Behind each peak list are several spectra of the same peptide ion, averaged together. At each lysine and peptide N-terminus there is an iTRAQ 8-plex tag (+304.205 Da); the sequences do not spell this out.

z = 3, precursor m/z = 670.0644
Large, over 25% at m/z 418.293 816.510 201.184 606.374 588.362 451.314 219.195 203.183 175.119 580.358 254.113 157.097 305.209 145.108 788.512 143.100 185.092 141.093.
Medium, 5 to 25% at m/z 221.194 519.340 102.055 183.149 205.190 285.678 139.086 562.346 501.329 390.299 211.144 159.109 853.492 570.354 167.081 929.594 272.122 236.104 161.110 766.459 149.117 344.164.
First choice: ITSPLLEPSSVEK
Certainty: 99%
Modifications: only the fixed ones
Chemical formula: C76[13C]14H154N20[15N]2O28
Explained intensity: 63%
Backbone bonds with an ion: 9 of 12
Stretches of unproven order: P4-L5, E7-P8, S10-V11
Peak labels: 451.314 [y1] | 580.358 [y2] | 766.459 [y4] | 853.492 [y5] | 418.293 [b1] | 519.340 [b2] | 606.374 [b3] | 816.510 [b5] | 929.594 [b6] | 562.346 [y2-H2O] | 501.329 [b2-H2O] | 588.362 [b3-H2O] | 390.299 [a1] | 788.512 [a5] | 157.097 [SP-CO internal] | 167.081 [SP-H2O internal] | 183.149 [PL-CO internal] | 185.092 [SP internal] | 211.144 [PL internal] | 254.113 [PSS-H2O internal] | 272.122 [PSS internal] | 102.055 [immonium E] | 305.209 [tag ion]

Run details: Sample: Arabidopsis thaliana. Fragmentation method: HCD.